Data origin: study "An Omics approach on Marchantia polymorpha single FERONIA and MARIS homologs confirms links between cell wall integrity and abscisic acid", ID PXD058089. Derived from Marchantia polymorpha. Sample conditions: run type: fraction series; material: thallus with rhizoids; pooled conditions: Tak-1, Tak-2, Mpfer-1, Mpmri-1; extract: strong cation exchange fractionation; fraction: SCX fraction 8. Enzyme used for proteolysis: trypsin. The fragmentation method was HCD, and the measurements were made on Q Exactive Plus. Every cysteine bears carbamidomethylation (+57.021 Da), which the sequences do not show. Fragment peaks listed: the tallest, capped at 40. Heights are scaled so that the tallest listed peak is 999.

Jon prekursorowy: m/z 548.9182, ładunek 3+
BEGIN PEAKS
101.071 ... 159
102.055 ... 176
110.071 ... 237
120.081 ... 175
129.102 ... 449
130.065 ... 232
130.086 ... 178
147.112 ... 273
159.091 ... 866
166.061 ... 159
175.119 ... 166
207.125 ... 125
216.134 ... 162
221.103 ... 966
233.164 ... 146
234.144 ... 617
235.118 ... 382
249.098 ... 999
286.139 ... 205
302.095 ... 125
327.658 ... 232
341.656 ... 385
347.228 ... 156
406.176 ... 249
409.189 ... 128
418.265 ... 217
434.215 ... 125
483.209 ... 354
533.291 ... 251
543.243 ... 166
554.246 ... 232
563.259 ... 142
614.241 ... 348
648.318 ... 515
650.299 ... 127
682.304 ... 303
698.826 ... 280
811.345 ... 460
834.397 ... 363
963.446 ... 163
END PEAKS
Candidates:
- (-17.03)-QHPHAQEWDDALSK	0.99
Theoretical neutral mass: 1643.7328 Da | Mass error: -0.0 ppm | Bond coverage: 12 of 13 | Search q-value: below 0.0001 | From protein: ThiC-associated domain-containing protein (AXG93_1278s1140, A0A176WS42) | Position in protein: 519-532 | Protein's organism: Marchantia polymorpha | Observed mass: 1643.733 Da | Order not fixed by the main ion series: Q1-H2
Peak identities: 249.098: b2, 221.103: a2, 159.091: Imm-W, 234.144: y2, 648.318: y6, 811.345: b7, 129.102: y1-H2O, 341.656: b6²⁺, 235.118: internal HP, 834.397: y7, 483.209: b4, 614.241: b10²⁺, 682.304: b6, 698.826: y12²⁺, 147.112: y1, 533.291: y5, 406.176: b7²⁺, 110.071: Imm-H, 554.246: b5, 418.265: y4, 130.086: y1-NH3, 102.055: Imm-E, 543.243: prec-NH3³⁺, 963.446: y8, 216.134: y2-H2O, 101.071: Imm-Q, 347.228: y3, 563.259: internal PHAQE, 409.189: y7-NH3²⁺, 650.299: y11²⁺, 434.215: internal PHAQ, 302.095: internal DDA, 207.125: internal HP-CO